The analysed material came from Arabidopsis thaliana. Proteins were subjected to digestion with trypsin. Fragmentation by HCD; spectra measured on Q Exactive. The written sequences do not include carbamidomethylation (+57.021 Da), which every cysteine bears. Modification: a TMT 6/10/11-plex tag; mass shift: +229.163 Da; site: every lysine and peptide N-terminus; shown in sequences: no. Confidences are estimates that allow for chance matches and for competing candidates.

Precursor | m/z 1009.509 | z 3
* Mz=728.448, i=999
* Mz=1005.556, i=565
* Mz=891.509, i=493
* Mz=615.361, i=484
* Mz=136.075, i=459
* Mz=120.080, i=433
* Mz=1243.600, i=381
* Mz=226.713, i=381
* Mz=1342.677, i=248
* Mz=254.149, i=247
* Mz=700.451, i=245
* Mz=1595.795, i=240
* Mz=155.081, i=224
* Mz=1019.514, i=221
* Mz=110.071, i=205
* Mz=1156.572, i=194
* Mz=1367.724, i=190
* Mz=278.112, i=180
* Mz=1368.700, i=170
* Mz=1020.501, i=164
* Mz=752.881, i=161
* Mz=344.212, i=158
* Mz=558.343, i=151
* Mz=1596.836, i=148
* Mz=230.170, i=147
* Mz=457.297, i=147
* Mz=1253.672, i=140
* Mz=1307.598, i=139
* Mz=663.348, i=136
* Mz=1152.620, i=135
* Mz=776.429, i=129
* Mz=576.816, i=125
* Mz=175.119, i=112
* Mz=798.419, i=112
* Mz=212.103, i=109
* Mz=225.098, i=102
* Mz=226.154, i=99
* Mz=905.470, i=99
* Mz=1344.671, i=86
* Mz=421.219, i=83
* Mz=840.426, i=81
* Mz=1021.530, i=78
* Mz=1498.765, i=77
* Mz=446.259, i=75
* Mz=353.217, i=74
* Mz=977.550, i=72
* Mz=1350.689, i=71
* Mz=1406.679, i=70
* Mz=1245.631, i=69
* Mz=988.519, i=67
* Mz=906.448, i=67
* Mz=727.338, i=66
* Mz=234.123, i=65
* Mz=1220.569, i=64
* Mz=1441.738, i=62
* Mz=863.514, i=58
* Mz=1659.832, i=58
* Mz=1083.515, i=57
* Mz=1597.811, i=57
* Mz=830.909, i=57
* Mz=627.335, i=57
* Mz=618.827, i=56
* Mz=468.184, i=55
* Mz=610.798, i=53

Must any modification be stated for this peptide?
Yes, record oxidation on M22.

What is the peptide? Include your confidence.
NLTGIYNFTNPGVVSHNEILEM(ox)YR - 99%

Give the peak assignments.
{"imm H": 110.07, "imm F": 120.08, "imm Y": 136.08, "int(PG)": 155.08, "y1": 175.12, "int(NP)": 212.10, "int(SH)": 225.10, "whole tag": 230.17, "int(PGV)": 254.15, "int(YN)": 278.11, "b1": 344.21, "int(PGVV)": 353.22, "y3-CH4SO": 421.22, "b2": 457.30, "y3-NH3": 468.18, "b3": 558.34, "b4": 615.36, "y5-CH4SO": 663.35, "a5": 700.45, "y5": 727.34, "b5": 728.45, "y6-CH4SO": 776.43, "y6": 840.43, "a6": 863.51, "b6": 891.51, "y7-CH4SO": 905.47, "a7": 977.55, "b7-NH3": 988.52, "b7": 1005.56, "y8-CH4SO": 1019.51, "y8-CH4SO isotope": 1020.50, "y8": 1083.52, "b8": 1152.62, "y9-CH4SO": 1156.57, "y9": 1220.57, "y10-CH4SO": 1243.60, "b9": 1253.67, "y10": 1307.60, "y11-CH4SO": 1342.68, "b10-NH3": 1350.69, "b10": 1367.72, "y11": 1406.68, "y12-CH4SO": 1441.74, "y13-CH4SO": 1498.77, "y14-CH4SO": 1595.80, "y14": 1659.83}

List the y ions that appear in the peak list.
y1, y5, y6, y8, y9, y10, y11 and y14.

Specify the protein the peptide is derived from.
Bifunctional dTDP-4-dehydrorhamnose 3,5-epimerase/dTDP-4-dehydrorhamnose reductase (NRS/ER, Q9LQ04), residues 214 to 237; the same sequence is also encoded elsewhere (other genes: 2).

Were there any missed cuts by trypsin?
No missed cleavages.